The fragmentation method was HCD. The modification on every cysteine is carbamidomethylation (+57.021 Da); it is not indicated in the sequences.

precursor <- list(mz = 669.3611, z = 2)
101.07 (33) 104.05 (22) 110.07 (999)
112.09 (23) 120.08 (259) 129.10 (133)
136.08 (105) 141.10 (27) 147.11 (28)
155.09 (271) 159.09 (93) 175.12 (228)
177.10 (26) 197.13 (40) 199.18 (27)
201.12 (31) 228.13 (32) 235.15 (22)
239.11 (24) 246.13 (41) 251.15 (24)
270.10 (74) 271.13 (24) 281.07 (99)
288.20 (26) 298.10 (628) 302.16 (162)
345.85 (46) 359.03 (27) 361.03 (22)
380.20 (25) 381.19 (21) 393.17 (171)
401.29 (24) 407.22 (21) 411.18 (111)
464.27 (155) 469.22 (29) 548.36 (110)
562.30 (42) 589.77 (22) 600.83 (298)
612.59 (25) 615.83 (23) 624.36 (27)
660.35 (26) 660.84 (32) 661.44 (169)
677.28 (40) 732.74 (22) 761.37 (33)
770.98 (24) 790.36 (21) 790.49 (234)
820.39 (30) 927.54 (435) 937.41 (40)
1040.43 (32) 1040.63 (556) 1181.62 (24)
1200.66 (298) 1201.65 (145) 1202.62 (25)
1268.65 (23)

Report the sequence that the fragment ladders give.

Precursor neutral mass is 1336.708 Da (m/z 669.3611, charge state 2+).

y series, read from the C-terminus, starting from water plus a proton (19.018):
y1 175.12: +156.10 = R
y2 288.20: +113.08 = L/I
y3 401.29: +113.09 = L/I
y4 548.36: +147.07 = F
y5 661.44: +113.08 = L/I
y6 790.49: +129.05 = E
y7 927.54: +137.05 = H
y8 1040.63: +113.09 = L/I
y9 1200.66: +160.03 = C(+57.02)
Spacing between the final y ion and MH+: 137.05 = H

In the b series, reading runs from the N-terminus and begins at a proton (1.007):
b2 298.10: +297.09 = a gap that may be C(+57.02) + H (this step gives no order)
b3 411.18: +113.08 = L/I
b5 677.28: +266.10 = a gap that may be E + H (this step gives no order)
b6 790.36: +113.08 = L/I

The peptide that matches is HCLHEIFLLR, with a calculated mass of 1336.707 Da. Telling L from I takes more than these masses.

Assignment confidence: 99%
Annotated peaks: y1 (175.12); y2 (288.20); y3 (401.29); y4 (548.36); y5 (661.44); y6 (790.49); y7 (927.54); y7 2+ (464.27); y8 (1040.63); y9 (1200.66); y9 2+ (600.83); b2 (298.10); b3 (411.18); b5 (677.28); b6 (790.36); b7 2+ (469.22); b3-H2O (393.17); a2 (270.10); prec-H2O 2+ (660.35); prec-NH3 2+ (660.84); int. LH (251.15); imm. H (110.07); imm. R-NH3 (112.09); imm. F (120.08)